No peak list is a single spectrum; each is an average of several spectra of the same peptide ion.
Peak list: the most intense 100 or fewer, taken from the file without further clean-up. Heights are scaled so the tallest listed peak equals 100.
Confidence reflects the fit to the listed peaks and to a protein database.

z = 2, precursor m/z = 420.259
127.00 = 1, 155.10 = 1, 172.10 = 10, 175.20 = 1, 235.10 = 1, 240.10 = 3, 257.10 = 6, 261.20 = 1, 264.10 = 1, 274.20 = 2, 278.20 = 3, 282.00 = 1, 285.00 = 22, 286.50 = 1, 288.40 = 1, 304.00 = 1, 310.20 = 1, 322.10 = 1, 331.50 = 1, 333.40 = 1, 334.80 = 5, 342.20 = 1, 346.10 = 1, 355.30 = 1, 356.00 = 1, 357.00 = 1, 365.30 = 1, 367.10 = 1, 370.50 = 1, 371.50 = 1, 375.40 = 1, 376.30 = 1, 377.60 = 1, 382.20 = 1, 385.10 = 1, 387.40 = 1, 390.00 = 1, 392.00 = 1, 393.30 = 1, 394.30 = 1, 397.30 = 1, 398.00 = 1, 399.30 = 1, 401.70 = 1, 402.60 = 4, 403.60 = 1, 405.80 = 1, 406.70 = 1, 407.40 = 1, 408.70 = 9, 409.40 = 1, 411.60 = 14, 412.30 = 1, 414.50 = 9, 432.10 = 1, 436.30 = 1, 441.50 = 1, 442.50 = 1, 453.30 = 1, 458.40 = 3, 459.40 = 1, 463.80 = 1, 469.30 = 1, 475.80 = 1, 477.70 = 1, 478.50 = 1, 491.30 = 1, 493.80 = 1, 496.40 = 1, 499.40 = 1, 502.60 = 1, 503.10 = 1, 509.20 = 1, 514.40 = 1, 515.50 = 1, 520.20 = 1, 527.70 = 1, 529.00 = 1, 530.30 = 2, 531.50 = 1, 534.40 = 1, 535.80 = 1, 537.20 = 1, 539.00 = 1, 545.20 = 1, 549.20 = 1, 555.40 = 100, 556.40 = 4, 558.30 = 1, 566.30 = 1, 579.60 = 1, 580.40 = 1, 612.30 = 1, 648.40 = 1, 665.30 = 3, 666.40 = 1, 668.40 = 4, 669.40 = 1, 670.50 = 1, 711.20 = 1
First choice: GNIPALVR [0.99]
PTMs: none
Calculated monoisotopic mass: 838.5025 Da
Intensity explained: 70%
Organism: Schizosaccharomyces pombe
Fragment annotation:
* 172.10 = b2
* 274.20 = y2
* 278.20 = y5 2+
* 285.00 = b3
* 334.80 = y6 2+
* 411.60 = parent-H2O 2+
* 458.40 = y4
* 459.40 = y4 13C
* 555.40 = y5
* 556.40 = y5 13C
* 665.30 = b7
* 666.40 = b7 13C
* 668.40 = y6
* 669.40 = y6 13C

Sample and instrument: The origin of the sample is Schizosaccharomyces pombe. The fragments were produced by CID. Fragments were measured at unit resolution, so match them within 0.5 m/z.